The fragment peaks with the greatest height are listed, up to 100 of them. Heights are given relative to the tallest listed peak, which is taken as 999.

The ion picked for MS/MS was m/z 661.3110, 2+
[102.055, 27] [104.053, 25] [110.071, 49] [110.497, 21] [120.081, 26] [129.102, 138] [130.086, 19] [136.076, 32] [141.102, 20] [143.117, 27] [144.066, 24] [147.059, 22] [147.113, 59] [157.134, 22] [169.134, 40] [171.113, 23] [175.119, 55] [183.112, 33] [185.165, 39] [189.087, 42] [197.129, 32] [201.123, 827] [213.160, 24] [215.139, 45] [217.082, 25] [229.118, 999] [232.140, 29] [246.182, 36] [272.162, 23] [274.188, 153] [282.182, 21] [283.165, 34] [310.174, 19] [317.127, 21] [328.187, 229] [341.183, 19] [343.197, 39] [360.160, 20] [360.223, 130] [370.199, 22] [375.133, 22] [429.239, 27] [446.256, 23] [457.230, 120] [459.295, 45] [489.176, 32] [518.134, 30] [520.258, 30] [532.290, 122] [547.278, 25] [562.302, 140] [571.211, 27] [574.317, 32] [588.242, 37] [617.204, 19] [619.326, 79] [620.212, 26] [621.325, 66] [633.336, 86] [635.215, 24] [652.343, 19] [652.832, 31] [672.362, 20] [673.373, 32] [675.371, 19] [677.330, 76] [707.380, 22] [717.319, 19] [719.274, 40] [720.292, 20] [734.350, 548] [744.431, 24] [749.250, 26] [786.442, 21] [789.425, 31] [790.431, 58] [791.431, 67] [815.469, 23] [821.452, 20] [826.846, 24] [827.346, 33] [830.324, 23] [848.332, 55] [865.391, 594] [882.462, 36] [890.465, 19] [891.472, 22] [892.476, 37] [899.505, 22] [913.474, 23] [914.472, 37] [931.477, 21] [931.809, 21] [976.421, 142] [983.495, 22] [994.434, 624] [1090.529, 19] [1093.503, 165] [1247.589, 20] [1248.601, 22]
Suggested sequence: DLVEMGDCVNVK
Match confidence: confident
Calculated monoisotopic mass: 1320.6054 Da; Mass error: +1.6 ppm; Bonds covered: 10 of 11; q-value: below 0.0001; Species: Akkermansia muciniphila; Neutral mass: 1320.607 Da
Marked peaks:
147.11  y1
246.18  y2
360.22  y3
459.30  y4
562.30  y5
677.33  y6
734.35  y7
865.39  y8
994.43  y9
1093.50  y10
229.12  b2
328.19  b3
457.23  b4
129.10  y1-H2O
130.09  y1-NH3
343.20  y3-NH3
717.32  y7-NH3
976.42  y9-H2O
310.17  b3-H2O
201.12  a2
185.17  internal LV-CO
213.16  internal LV
317.13  internal CVN
360.16  internal VEM
375.13  internal GDCV
102.06  E immonium
104.05  M immonium

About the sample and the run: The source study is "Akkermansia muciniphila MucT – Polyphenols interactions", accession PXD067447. The sample was obtained from Akkermansia muciniphila ATCC BAA-835. Experimental condition: strain: MucT (ATCC BAA-835); material: cells; medium: basal medium; treatment: vehicle control; time: 12 h. The protein sample was treated with trypsin for digestion. For these measurements the instrument was Orbitrap Exploris 480 and fragmentation was done by HCD.